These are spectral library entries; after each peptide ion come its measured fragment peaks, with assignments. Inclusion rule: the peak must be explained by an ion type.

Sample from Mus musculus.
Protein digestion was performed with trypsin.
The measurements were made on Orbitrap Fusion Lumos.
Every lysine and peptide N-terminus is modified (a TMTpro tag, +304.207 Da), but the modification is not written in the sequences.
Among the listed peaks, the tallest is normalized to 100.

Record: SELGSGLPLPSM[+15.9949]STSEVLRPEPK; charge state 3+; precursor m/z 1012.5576
[305.213, 11.5] cleaved tag
[392.245, 9.4] b1
[451.320, 8.7] y1
[493.293, 9.4] a2
[521.287, 24.7] b2
[548.371, 75.3] y2
[606.371, 8.9] a3
[634.372, 21.1] b3
[691.393, 16.9] b4
[774.464, 28.9] y4
[778.425, 25.7] b5
[835.444, 53.6] b6
[920.532, 18.3] a7
[930.568, 8.0] y5
[948.529, 100.0] b7
[991.222, 38.6] parent-CH4SO^3
[1158.664, 32.2] b9
[1546.863, 11.1] y11
[1813.986, 49.3] y14-CH4SO
[1877.989, 29.1] y14
[2024.119, 36.9] y16-CH4SO
[2088.115, 12.0] y16
Assignment confidence: 99%

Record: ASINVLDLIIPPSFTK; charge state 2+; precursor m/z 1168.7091
[282.144, 1.1] PPS internal
[305.214, 6.6] cleaved tag
[342.202, 2.3] LDL internal
[348.256, 3.4] a1
[376.251, 15.6] b1
[429.213, 1.8] PPSF internal
[435.288, 1.6] a2
[442.229, 1.4] NVLD internal
[445.272, 1.6] b2-H2O
[451.319, 13.5] y1
[463.283, 14.4] b2
[530.261, 1.7] PPSFT internal
[548.373, 5.4] a3
[552.367, 9.6] y2
[558.357, 3.1] b3-H2O
[576.367, 12.6] b3
[662.415, 2.5] a4
[690.410, 27.3] b4
[699.435, 6.4] y3
[761.483, 5.7] a5
[768.456, 1.8] y4-H2O
[786.467, 7.7] y4
[789.479, 27.9] b5
[865.507, 1.5] y5-H2O
[874.567, 1.3] a6
[883.520, 15.9] y5
[902.561, 12.2] b6
[962.562, 4.9] y6-H2O
[980.573, 100.0] y6
[1000.567, 2.2] b7-NH3
[1017.588, 45.2] b7
[1093.656, 7.5] y7
[1102.677, 3.0] a8
[1113.653, 1.5] b8-NH3
[1130.673, 30.6] b8
[1215.761, 2.3] a9
[1243.758, 16.4] b9
[1356.842, 4.8] b10
Assignment confidence: 99%

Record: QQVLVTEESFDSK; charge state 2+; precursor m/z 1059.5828
[305.214, 89.7] cleaved tag
[405.279, 15.5] a1
[433.273, 76.4] b1
[440.284, 16.2] QVLV internal
[451.320, 97.4] y1
[533.334, 35.6] a2
[538.352, 85.0] y2
[561.331, 100.0] b2
[632.403, 39.6] a3
[653.381, 19.5] y3
[660.400, 78.6] b3
[773.484, 99.1] b4
[872.554, 62.1] b5
[887.479, 30.2] y5
[973.603, 21.8] b6
[1231.681, 26.4] b8
[1246.614, 33.0] y8
[1345.680, 20.4] y9
Assignment confidence: 99%

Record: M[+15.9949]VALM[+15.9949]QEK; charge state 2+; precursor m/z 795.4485
[305.214, 56.2] cleaved tag
[433.309, 85.8] y1-H2O
[451.319, 98.0] y1
[452.249, 72.4] b1
[487.320, 56.6] b2-CH4SO
[523.322, 36.4] a2
[551.317, 34.5] b2
[558.357, 91.8] b3-CH4SO
[580.362, 53.3] y2
[622.354, 58.2] b3
[671.440, 87.9] b4-CH4SO
[691.395, 25.9] y3-NH3
[707.442, 14.9] a4
[708.422, 58.1] y3
[735.438, 44.1] b4
[791.458, 100.0] y4-CH4SO
[818.475, 32.9] b5-CH4SO
[855.455, 34.9] y4
[904.540, 54.6] y5-CH4SO
[946.532, 19.7] b6-CH4SO
[968.540, 20.0] y5
[975.577, 53.4] y6-CH4SO
[1039.576, 28.5] y6
[1074.644, 38.3] y7-CH4SO
[1075.577, 21.2] b7-CH4SO
[1138.641, 11.7] y7
Assignment confidence: 99%